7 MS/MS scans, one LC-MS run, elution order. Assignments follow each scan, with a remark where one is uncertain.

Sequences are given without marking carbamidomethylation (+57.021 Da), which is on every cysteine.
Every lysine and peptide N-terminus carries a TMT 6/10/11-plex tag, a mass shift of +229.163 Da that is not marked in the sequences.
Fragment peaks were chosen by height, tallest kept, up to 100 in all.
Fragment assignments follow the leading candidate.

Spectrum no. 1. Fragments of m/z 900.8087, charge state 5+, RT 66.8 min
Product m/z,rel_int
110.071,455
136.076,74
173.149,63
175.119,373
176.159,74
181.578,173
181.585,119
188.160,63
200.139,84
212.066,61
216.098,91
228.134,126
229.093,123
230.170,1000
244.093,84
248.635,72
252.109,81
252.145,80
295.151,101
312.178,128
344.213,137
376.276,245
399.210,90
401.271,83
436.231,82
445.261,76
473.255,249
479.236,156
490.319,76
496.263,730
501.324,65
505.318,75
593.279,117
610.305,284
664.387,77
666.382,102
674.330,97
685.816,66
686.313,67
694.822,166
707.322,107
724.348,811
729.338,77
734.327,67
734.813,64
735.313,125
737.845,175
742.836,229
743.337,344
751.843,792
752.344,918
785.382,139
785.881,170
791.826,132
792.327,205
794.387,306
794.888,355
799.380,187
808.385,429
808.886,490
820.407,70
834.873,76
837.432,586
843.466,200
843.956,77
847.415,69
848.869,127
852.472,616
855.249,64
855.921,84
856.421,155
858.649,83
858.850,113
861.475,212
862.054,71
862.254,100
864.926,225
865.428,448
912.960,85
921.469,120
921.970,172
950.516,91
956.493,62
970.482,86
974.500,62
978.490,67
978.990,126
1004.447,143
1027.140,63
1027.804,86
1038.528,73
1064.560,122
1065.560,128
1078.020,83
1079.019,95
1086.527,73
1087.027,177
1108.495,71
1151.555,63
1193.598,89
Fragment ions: 175.119: y1, 312.178: y2, 399.210: y3, 496.263: y4, 248.635: y4(2+), 610.305: y5, 724.348: y6, 837.432: y7, 950.516: y8, 1064.560: y9, 1193.598: y10, 344.213: b1, 473.255: b2, 674.330: b4, 1004.447: b7, 694.822: b10(2+), 751.843: b11(2+), 808.385: b12(2+), 864.926: b13(2+), 921.469: b14(2+), 978.490: b15(2+), 1086.527: b17(2+), 295.151: y2-17, 479.236: y4-17, 593.279: y5-17, 707.322: y6-17, 820.407: y7-17, 685.816: b10-18(2+), 686.313: b10-17(2+), 742.836: b11-18(2+), 799.380: b12-18(2+), 855.921: b13-18(2+), 856.421: b13-17(2+), 912.960: b14-17(2+), 1078.020: b17-17(2+), 445.261: a2, 200.139: NI-28 internal, 216.098: NT internal, 228.134: NI internal, 229.093: NN internal, 244.093: DQ internal, 252.109: HN internal, 110.071: imm. H, 230.170: cleaved tag, 743.337: b11-18(2+) isotope, 752.344: b11(2+) isotope, 808.886: b12(2+) isotope, 865.428: b13(2+) isotope, 921.970: b14(2+) isotope, 978.990: b15(2+) isotope, 1065.560: y9 isotope, 1087.027: b17(2+) isotope
Best hit: NESNTNDRNNNIILNTDQTNS[+79.9663]EHNNMENIINNPSHR
Confidence in the match: 0.65
Runners-up: NESNTNDRNNNIILNTDQT[+79.9663]NSEHNNMENIINNPSHR, probability 0.30
Same sequence; the site is what is uncertain.

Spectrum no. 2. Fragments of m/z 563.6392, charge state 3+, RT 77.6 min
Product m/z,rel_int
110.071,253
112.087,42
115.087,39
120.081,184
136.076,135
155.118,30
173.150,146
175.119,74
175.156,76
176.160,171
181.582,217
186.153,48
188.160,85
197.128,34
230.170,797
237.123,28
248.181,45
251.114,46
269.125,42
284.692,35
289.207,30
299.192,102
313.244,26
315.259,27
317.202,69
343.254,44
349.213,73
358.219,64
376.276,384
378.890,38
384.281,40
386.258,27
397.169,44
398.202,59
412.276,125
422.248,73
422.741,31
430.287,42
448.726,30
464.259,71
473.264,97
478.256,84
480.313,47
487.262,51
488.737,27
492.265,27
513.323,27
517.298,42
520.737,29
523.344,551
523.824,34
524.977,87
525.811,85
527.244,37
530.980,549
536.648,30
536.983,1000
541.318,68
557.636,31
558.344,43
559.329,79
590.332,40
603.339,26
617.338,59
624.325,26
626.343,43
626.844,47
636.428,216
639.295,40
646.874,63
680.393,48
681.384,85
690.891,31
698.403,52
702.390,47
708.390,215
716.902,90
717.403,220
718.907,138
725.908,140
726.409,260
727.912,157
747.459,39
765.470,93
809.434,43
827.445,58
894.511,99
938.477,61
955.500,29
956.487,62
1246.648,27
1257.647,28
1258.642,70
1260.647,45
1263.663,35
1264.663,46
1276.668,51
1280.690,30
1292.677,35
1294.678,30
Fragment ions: 376.276: y1, 523.344: y2, 636.428: y3, 765.470: y4, 894.511: y5, 525.811: y6(2+), 590.332: y7(2+), 646.874: y8(2+), 397.169: b1, 639.295: b3, 398.202: b4(2+), 527.244: b6(2+), 747.459: y4-18, 517.298: y6-17(2+), 412.276: b2-98, 541.318: b3-98, 349.213: b4-98(2+), 955.500: b6-98, 478.256: b6-98(2+), 530.980: prec-98(3+), 557.636: prec-18(3+), 112.087: imm. R-17, 120.081: imm. F, 230.170: cleaved tag
Best hit: S[+79.9663]LEREEIFK
Confidence in the match: 0.99
Elemental formula: C67[13C]8H124N15[15N]2O24P
Explained intensity: 38%
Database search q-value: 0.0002
Order taken from the database: none

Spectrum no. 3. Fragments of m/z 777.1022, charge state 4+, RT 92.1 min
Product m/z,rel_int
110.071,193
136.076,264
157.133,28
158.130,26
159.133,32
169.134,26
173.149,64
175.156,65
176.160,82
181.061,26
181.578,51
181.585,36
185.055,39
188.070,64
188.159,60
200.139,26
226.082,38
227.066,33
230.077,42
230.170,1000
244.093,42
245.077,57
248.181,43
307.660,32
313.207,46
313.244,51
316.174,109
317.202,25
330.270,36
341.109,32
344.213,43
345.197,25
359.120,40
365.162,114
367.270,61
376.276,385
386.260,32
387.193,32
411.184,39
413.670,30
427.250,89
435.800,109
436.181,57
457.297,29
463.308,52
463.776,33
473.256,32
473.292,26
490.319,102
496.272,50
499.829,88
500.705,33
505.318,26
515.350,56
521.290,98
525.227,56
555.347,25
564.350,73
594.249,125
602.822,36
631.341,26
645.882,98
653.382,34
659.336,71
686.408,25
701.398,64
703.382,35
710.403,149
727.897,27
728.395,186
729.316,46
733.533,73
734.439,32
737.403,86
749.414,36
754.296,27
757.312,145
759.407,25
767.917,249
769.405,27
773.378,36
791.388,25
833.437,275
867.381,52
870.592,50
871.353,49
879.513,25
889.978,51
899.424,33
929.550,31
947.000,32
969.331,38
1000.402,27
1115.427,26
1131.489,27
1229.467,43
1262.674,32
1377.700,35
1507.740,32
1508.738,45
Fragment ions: 376.276: y1, 733.533: y2, 367.270: y2(2+), 870.592: y3, 435.800: y3(2+), 499.829: y4(2+), 564.350: y5(2+), 645.882: y6(2+), 710.403: y7(2+), 767.917: y8(2+), 833.437: y9(2+), 889.978: y10(2+), 947.000: y11(2+), 411.184: b1, 525.227: b2, 969.331: b5, 555.347: y5-18(2+), 701.398: y7-18(2+), 759.407: y8-17(2+), 427.250: b2-98, 594.249: b3-98, 757.312: b4-98, 871.353: b5-98, 1000.402: b6-98, 1115.427: b7-98, 1229.467: b8-98, 226.082: NE-18 internal, 227.066: ED-18 internal, 230.077: DN internal, 244.093: NE internal, 245.077: ED internal, 341.109: NED-18 internal, 359.120: NED internal, 110.071: imm. H, 136.076: imm. Y, 230.170: cleaved tag
Best hit: T[+79.9663]NS[+79.9663]YNEDNLMDEYEQHKK
Confidence in the match: 0.99
Elemental formula: C118[13C]12H202N29[15N]3O49P2S
Explained intensity: 59%
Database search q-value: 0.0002
Order taken from the database: S3-N5, E6-D7

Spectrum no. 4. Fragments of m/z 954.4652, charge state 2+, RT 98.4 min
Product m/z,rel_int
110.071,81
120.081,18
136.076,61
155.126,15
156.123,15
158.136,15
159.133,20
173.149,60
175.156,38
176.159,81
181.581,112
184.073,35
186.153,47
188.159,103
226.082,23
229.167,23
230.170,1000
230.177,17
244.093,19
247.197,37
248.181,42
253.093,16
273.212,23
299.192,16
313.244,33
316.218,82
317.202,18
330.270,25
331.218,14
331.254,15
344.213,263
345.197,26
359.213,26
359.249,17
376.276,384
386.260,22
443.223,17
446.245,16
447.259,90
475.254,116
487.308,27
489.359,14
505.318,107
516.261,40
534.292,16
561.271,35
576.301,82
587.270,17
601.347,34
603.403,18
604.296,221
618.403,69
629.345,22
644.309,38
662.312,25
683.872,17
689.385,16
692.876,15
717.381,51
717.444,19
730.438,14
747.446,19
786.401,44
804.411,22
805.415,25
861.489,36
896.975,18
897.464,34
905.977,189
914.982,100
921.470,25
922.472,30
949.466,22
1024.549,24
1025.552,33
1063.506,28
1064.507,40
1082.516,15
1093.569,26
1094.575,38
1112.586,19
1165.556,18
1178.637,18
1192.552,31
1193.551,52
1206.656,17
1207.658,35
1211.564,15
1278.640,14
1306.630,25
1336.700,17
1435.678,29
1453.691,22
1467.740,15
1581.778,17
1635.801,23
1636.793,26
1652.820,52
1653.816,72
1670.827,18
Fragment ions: 376.276: y1, 505.318: y2, 618.403: y3, 747.446: y4, 861.489: y5, 1024.549: y6, 344.213: b1, 475.254: b2, 604.296: b3, 717.381: b4, 359.249: y1-17, 487.308: y2-18, 1093.569: y7-98, 1206.656: y8-98, 644.309: y8-17(2+), 587.270: b3-17, 786.401: b5-98, 949.466: b6-98, 1063.506: b7-98, 1192.552: b8-98, 316.218: a1, 447.259: a2, 576.301: a3, 689.385: a4, 136.076: imm. Y, 230.170: cleaved tag
Best hit: NMELS[+79.9663]YNELEK
Confidence in the match: 0.99
Elemental formula: C74[13C]8H133N16[15N]2O29PS
Explained intensity: 55%
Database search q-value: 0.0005
Order taken from the database: none

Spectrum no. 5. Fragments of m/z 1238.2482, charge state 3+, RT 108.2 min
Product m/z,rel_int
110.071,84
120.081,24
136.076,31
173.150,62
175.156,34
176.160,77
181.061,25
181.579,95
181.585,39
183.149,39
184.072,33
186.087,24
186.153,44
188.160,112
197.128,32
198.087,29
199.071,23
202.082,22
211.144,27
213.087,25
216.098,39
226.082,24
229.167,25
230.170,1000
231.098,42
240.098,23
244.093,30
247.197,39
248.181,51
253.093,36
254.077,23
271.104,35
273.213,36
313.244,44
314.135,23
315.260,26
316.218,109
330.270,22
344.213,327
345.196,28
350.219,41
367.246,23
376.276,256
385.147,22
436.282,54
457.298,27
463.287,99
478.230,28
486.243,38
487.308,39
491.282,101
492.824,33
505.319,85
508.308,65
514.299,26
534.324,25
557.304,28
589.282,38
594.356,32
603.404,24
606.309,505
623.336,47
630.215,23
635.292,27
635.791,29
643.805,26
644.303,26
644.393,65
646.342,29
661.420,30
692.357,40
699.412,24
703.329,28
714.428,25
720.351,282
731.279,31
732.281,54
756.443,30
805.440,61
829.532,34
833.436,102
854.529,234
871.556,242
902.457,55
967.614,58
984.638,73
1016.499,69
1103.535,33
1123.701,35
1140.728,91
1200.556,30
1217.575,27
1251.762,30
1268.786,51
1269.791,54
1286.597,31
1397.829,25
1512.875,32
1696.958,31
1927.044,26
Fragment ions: 376.276: y1, 505.319: y2, 661.420: y3, 871.556: y5, 436.282: y5(2+), 984.638: y6, 492.824: y6(2+), 1140.728: y8, 1268.786: y9, 1397.829: y10, 699.412: y10(2+), 756.443: y11(2+), 344.213: b1, 491.282: b2, 606.309: b3, 720.351: b4, 833.436: b5, 487.308: y2-18, 644.393: y3-17, 854.529: y5-17, 967.614: y6-17, 1123.701: y8-17, 1251.762: y9-17, 589.282: b3-17, 703.329: b4-17, 902.457: b6-98, 1016.499: b7-98, 1103.535: b8-98, 1217.575: b9-98, 316.218: a1, 463.287: a2, 692.357: a4, 805.440: a5, 183.149: IP-28 internal, 184.072: NS-18 internal, 186.087: QG internal, 198.087: TN-18 internal, 202.082: NS internal, 211.144: IP internal, 213.087: TE-18 internal, 216.098: TN internal, 226.082: NE-18 internal, 231.098: TE internal, 244.093: NE internal, 367.246: PLR internal, 120.081: imm. F, 230.170: cleaved tag, 1269.791: y9 isotope
Best hit: NFDNLS[+79.9663]NSNS[+79.9663]QITEM[+15.9949]TNEQGVIPLREK
Confidence in the match: 0.40
Runners-up: NFDNLS[+79.9663]NSNSQIT[+79.9663]EM[+15.9949]TNEQGVIPLREK, probability 0.25; NFDNLS[+79.9663]NSNSQITEM[+15.9949]T[+79.9663]NEQGVIPLREK, probability 0.20; another sequence or form, probability 0.15
Same sequence; the site is what is uncertain.

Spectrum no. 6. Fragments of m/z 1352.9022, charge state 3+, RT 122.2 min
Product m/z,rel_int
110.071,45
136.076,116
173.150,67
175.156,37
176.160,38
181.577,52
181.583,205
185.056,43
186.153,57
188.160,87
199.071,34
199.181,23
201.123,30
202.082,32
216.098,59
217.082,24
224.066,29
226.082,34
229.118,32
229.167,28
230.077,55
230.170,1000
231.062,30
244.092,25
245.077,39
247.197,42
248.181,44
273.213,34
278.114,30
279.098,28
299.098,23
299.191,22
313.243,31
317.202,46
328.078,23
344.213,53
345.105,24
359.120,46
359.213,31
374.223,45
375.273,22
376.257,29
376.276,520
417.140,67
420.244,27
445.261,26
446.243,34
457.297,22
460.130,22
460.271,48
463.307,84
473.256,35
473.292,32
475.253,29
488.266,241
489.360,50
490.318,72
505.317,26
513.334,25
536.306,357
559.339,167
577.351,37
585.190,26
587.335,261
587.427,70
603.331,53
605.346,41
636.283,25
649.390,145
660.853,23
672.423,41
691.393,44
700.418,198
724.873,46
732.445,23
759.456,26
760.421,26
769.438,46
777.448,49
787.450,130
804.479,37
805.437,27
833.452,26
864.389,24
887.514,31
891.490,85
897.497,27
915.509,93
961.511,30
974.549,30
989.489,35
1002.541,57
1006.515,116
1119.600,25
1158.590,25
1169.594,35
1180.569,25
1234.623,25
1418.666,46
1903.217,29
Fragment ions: 376.276: y1, 536.306: y2, 649.390: y3, 777.448: y4, 891.490: y5, 1006.515: y6, 1119.600: y7, 1234.623: y8, 317.202: b1, 374.223: b2, 488.266: b3, 587.335: b4, 700.418: b5, 787.450: b6, 915.509: b7, 1002.541: b8, 760.421: y4-17, 989.489: y6-17, 769.438: b6-18, 897.497: b7-18, 1158.590: b10-98, 460.271: a3, 559.339: a4, 672.423: a5, 759.456: a6, 887.514: a7, 974.549: a8, 201.123: LS internal, 202.082: ND-28 internal, 216.098: SQ internal, 229.118: DI internal, 230.077: ND internal, 231.062: DD internal, 279.098: YD internal, 345.105: DND internal, 460.130: DNDD internal, 136.076: imm. Y, 230.170: cleaved tag
Best hit: SGNVLSQSS[+79.9663]SYDYITNS[+79.9663]DGNDNDDIDNQICK
Confidence in the match: 0.15
Runners-up: SGNVLSQSSS[+79.9663]YDYITNS[+79.9663]DGNDNDDIDNQICK, probability 0.10; SGNVLSQSS[+79.9663]SYDYIT[+79.9663]NSDGNDNDDIDNQICK, probability 0.10; SGNVLSQSS[+79.9663]SYDY[+79.9663]ITNSDGNDNDDIDNQICK, probability 0.05; another sequence or form, probability 0.60
Same sequence; the site is what is uncertain.

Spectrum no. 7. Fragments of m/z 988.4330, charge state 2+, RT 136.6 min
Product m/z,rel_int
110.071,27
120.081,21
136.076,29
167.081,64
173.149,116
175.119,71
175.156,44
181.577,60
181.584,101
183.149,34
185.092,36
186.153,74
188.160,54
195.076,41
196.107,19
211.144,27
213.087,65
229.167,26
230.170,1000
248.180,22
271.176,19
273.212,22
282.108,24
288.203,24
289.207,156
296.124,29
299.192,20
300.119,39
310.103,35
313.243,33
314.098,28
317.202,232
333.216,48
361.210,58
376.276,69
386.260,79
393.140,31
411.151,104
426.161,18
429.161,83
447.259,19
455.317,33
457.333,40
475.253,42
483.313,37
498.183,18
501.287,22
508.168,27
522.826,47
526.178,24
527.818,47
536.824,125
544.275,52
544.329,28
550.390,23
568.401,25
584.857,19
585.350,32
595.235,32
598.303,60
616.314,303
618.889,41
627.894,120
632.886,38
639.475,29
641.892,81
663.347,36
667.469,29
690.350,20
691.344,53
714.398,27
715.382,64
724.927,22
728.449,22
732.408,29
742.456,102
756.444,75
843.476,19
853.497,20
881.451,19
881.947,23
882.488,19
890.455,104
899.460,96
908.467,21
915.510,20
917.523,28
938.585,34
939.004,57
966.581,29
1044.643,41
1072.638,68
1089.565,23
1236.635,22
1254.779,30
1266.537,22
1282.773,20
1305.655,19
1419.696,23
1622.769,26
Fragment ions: 175.119: y1, 288.203: y2, 742.456: y6, 361.210: b1, 475.253: b2, 271.176: y2-17, 1089.565: y9-98, 1236.635: y10-98, 544.275: b3-98, 691.344: b4-98, 333.216: a1, 447.259: a2, 120.081: imm. F, 136.076: imm. Y, 230.170: cleaved tag
Best hit: MNS[+79.9663]FYS[+79.9663]DNNIIIR
Confidence in the match: 0.90
Elemental formula: C77[13C]4H129N20[15N]O30P2S
Explained intensity: 28%
Order taken from the database: S3-D7, N8-I11

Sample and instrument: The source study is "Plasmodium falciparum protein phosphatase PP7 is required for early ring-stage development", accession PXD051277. Sample: Plasmodium falciparum 3D7. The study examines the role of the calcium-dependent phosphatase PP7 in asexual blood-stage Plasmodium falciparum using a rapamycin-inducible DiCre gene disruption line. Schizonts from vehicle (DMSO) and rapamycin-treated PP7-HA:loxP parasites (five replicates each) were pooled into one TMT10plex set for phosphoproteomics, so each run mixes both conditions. Sample details: strain: 3D7 DiCre PP7-HA:loxP; material: schizonts (saponin-lysed parasite pellet); medium: RPMI 1640 with Albumax II in human erythrocytes; extract: SMOAC phosphopeptide enrichment, basic reversed-phase fractionation; tmt channels: vehicle (DMSO) vs rapamycin-induced PP7 disruption, 5 each; fraction: fraction 4. enzyme=trypsin. The fragmentation method was HCD, and the measurements were made on Orbitrap Eclipse.